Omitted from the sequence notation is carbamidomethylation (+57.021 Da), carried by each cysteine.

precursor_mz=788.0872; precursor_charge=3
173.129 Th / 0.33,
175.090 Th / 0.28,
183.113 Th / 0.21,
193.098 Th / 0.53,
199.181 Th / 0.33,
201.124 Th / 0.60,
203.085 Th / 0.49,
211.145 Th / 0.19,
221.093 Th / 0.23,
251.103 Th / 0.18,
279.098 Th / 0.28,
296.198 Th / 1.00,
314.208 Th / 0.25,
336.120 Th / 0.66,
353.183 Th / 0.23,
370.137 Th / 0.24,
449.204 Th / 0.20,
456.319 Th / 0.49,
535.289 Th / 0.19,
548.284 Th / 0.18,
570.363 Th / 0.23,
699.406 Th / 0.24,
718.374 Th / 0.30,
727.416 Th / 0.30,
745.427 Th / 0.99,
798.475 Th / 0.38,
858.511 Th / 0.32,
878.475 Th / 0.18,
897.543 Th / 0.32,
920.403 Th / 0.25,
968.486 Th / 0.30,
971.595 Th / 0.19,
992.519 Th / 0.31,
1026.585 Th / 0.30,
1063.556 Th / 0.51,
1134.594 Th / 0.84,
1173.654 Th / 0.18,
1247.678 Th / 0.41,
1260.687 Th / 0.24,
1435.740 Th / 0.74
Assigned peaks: 173.129 a2, 183.113 b2-H2O, 201.124 b2, 296.198 b3-H2O, 314.208 b3, 548.284 y5, 718.374 y14^2, 878.475 y8, 968.486 y19^2, 992.519 y9, 1063.556 y10, 1134.594 y11, 1247.678 y12, 1435.740 y14
Possible identities:
1) ISLIGENSIGMIAANTSK(me)WGSAK [tentative]
Measured neutral mass: 2361.240 Da

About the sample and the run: The sample was taken from Fusobacterium nucleatum subsp. nucleatum ATCC 23726. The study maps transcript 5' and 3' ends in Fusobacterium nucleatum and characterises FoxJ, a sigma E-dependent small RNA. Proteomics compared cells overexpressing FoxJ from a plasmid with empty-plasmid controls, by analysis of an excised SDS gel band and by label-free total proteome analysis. The proteins had been digested by trypsin. How were the spectra acquired? On Orbitrap Fusion, using HCD.